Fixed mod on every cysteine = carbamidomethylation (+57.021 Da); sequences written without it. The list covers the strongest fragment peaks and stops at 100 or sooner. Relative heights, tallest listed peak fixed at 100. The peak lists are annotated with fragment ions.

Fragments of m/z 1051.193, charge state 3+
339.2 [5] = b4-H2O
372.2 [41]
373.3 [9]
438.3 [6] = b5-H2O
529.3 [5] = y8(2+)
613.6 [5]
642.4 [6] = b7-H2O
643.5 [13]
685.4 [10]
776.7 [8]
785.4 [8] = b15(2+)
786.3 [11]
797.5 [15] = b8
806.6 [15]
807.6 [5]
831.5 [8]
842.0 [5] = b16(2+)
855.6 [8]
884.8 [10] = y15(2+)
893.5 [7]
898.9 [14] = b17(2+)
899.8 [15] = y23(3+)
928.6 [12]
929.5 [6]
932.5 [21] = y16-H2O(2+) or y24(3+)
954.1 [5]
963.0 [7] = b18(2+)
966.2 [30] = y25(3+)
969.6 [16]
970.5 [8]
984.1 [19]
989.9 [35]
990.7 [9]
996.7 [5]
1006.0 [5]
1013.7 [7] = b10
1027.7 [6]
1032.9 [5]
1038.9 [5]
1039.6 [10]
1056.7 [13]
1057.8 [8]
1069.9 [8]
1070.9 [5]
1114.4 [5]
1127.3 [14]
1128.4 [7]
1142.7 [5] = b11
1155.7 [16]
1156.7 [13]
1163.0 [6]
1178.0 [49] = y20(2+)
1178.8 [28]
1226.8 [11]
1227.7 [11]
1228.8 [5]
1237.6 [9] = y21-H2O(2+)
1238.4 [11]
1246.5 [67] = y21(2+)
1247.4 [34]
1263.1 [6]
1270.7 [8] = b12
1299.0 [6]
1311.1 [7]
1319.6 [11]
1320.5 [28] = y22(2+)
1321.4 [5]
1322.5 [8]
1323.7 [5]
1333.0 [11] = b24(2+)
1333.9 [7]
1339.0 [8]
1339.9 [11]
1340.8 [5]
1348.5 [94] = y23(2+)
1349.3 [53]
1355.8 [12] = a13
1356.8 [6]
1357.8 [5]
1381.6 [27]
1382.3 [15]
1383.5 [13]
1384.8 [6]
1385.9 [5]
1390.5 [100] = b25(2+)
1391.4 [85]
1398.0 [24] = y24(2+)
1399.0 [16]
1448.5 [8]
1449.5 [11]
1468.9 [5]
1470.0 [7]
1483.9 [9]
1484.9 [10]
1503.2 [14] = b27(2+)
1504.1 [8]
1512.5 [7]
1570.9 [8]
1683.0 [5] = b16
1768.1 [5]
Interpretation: AIATVGFHTDEQIGELLEAVSYYRDPQ[Deamidated]K [very weak, 25%]; or AIATVGFHTDEQ[Deamidated]IGELLEAVSYYRDPQK [very weak, 25%]; or AIATVGFHTDEQIGELLEAVSYYRDPQK at M+1 [very weak, 5%]; or other [weak, 45%]

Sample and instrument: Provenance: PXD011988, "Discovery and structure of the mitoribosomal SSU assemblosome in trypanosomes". Sampled organism(s): Trypanosoma brucei brucei TREU927. Affinity-purified small subunit assembly intermediate of the Trypanosoma brucei mitochondrial ribosome was analysed by LC-MS/MS to inventory mitoribosomal proteins and maturation factors. The inventory supported a cryo-EM structure. No comparison groups are designed. Sample conditions: strain: TREU927; material: affinity-purified mitoribosomal small subunit assembly intermediate. The protease here was trypsin. Analysis was carried out on LTQ Orbitrap Elite. Fragments were measured at unit resolution, so match them within 0.5 m/z.